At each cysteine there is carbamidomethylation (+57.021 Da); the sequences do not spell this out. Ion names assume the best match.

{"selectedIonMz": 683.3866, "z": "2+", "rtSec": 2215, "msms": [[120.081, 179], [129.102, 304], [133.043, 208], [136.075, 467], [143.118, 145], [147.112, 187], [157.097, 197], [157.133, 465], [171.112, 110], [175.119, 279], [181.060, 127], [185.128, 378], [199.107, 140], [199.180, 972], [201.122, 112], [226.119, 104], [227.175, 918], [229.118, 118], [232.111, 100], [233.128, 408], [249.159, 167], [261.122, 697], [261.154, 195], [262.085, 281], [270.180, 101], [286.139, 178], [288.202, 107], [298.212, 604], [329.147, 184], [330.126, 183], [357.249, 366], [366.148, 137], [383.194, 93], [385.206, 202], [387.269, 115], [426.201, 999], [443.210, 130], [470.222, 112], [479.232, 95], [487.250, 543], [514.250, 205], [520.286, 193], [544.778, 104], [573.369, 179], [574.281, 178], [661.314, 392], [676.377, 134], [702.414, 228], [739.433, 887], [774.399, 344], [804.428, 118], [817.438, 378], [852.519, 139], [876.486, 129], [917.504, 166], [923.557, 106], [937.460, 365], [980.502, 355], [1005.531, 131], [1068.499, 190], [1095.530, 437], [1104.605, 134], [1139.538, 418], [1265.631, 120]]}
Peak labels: 147.112 = y1 +K | 357.249 = y3 +PL | 739.433 = y7 | 852.519 = y8 +I | 923.557 = y9 +A | 185.128 = b2 +AL | 443.210 = b4 +EE | 514.250 = b5 +A | 129.102 = y1-18 | 157.133 = a2
Candidates, best first:
1. ALEEAIPVGEPLK	0.99
PTMs: none | Chemical formula: C62H104N14O20 | Theoretical neutral mass: 1364.7551 Da | Precursor error: +2.6 ppm | Intensity explained: 18% | Bond coverage: 6 of 12 | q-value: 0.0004 | Precursor neutral mass: 1364.759 Da | Residues whose order the peaks leave open: A1-L2, P7-E10, P11-L12
Probable second peptide in the scan: LLAMYLSSPENK (2+, m/z 683.36): 227.175 = b2 | 261.154 = y2 | 298.212 = b3 | 487.250 = y4 | 574.281 = y5 | 661.314 = y6 | 774.399 = y7 | 937.460 = y8 | 1068.499 = y9 | 1139.538 = y10

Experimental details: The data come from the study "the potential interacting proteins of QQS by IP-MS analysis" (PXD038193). The sample comes from Arabidopsis thaliana. Protease for the digest: trypsin. Instrument and fragmentation method: LTQ, HCD.